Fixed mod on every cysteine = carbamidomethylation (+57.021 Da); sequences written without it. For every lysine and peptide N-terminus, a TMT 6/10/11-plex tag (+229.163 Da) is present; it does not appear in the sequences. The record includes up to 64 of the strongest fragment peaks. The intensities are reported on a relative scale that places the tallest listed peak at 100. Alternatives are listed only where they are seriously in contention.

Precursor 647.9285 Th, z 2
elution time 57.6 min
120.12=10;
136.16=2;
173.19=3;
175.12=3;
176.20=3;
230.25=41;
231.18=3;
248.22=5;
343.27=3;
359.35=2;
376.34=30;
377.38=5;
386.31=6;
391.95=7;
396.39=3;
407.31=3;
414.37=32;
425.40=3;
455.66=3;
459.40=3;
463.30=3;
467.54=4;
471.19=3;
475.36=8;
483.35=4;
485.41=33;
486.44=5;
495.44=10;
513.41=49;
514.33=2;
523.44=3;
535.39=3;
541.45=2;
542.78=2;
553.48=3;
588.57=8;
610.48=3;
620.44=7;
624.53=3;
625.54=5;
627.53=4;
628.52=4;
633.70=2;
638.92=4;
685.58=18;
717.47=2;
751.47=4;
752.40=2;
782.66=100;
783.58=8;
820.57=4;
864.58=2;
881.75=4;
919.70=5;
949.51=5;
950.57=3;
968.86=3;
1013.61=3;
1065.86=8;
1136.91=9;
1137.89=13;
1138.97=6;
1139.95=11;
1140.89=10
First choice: PSVPPLVK (prob. 99%)
PTMs: only the fixed ones; Chemical formula: C56[13C]8H109N11[15N]2O14; Calculated monoisotopic mass: 1293.8426 Da; Mass error: -0.1 ppm; Explained intensity: 61%; Bond coverage: 7 of 7; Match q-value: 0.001; Protein: Nucleoporin NDC1 (NDC1, Q9BTX1); Species: Homo sapiens; Residues the ladder does not order: none
Labelled peaks:
120.12=10 "?";
136.16=2 "?";
173.19=3 "?";
175.12=3 "?";
176.20=3 "?";
230.25=41 "?";
231.18=3 "?";
248.22=5 "?";
343.27=3 "?";
359.35=2 "y1-NH3";
376.34=30 "y1";
377.38=5 "y1 iso1";
386.31=6 "a2";
391.95=7 "y5^2";
396.39=3 "b2-H2O";
407.31=3 "?";
414.37=32 "b2";
425.40=3 "?";
455.66=3 "?";
459.40=3 "?";
463.30=3 "?";
467.54=4 "?";
471.19=3 "?";
475.36=8 "y2";
483.35=4 "?";
485.41=33 "a3";
486.44=5 "?";
495.44=10 "b3-H2O";
513.41=49 "b3";
514.33=2 "b3 iso1";
523.44=3 "?";
535.39=3 "?";
541.45=2 "?";
542.78=2 "?";
553.48=3 "?";
588.57=8 "y3";
610.48=3 "b4";
620.44=7 "?";
624.53=3 "?";
625.54=5 "?";
627.53=4 "?";
628.52=4 "?";
633.70=2 "?";
638.92=4 "?";
685.58=18 "y4";
717.47=2 "?";
751.47=4 "?";
752.40=2 "?";
782.66=100 "y5";
783.58=8 "y5 iso1";
820.57=4 "b6";
864.58=2 "y6-NH3";
881.75=4 "y6";
919.70=5 "b7";
949.51=5 "?";
950.57=3 "?";
968.86=3 "y7";
1013.61=3 "?";
1065.86=8 "?";
1136.91=9 "?";
1137.89=13 "?";
1138.97=6 "?";
1139.95=11 "?";
1140.89=10 "?"

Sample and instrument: The sample was sourced from Homo sapiens. Digestion was done with trypsin. Spectra were acquired by HCD fragmentation; the instrument was Orbitrap Fusion. The fragment scans are low resolution (about ±0.5 m/z).